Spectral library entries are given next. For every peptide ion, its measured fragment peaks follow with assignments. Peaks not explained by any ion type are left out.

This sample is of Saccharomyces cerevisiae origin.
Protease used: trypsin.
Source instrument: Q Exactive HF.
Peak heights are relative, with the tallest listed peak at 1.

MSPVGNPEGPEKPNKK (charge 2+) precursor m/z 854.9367
129.102; 0.385 = y1-H2O
254.150; 0.183 = int(PVG)
275.207; 0.127 = y2
284.123; 0.520 = int(PEG)
298.122; 0.091 = b3-H2O
340.198; 0.429 = int(KPN)
355.199; 0.179 = int(PEK)
368.192; 0.330 = int(PVGN)
412.217; 0.092 = int(GPEK)
486.303; 0.633 = y4
510.218; 0.316 = int(PEGPE)
614.397; 0.133 = y5
638.315; 0.603 = int(PEGPEK)
745.900; 0.125 = y14^2+
840.496; 0.114 = y7
897.511; 0.601 = y8
1123.608; 1.000 = y10
1277.656; 0.113 = y12-NH3
1294.665; 0.169 = y12
Assignment confidence: 0.99

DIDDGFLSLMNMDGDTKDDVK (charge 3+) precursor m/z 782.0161
177.102; 0.055 = int(GF-CO)
201.123; 1.000 = a2
205.097; 0.030 = int(GF)
229.118; 0.139 = b2
246.180; 0.091 = y2
288.082; 0.176 = int(DDG)
320.124; 0.061 = int(DGF)
361.206; 0.023 = y3
405.212; 0.018 = int(GFLS)
435.150; 0.056 = int(DDGF)
460.203; 0.047 = int(DTKD)
476.233; 0.069 = y4
604.329; 0.021 = y5
705.378; 0.111 = y6
859.414; 0.018 = y8-H2O
877.422; 0.108 = y8
992.452; 0.060 = y9
1237.541; 0.053 = y11
1368.577; 0.028 = y12
1568.695; 0.030 = y14
Assignment confidence: 0.99

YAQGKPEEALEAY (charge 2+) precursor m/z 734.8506
102.055; 0.097 = imm(E)
136.076; 1.000 = imm(Y)
157.133; 0.087 = int(AL-CO)
182.081; 0.561 = y1
185.129; 0.024 = int(AL)
186.123; 0.080 = int(GK)
199.107; 0.063 = int(PE-CO)
207.113; 0.405 = a2
215.139; 0.062 = int(LE-CO)
227.102; 0.160 = int(PE)
235.108; 0.149 = b2
243.134; 0.088 = int(LE)
253.118; 0.147 = y2
356.145; 0.191 = int(PEE)
363.166; 0.110 = b3
420.189; 0.050 = b4
427.182; 0.213 = int(PEEA)
540.265; 0.080 = int(PEEAL)
548.281; 0.046 = b5
669.312; 0.070 = int(PEEALE)
903.417; 0.052 = b8
974.455; 0.157 = b9
1087.539; 0.028 = b10
Assignment confidence: 0.99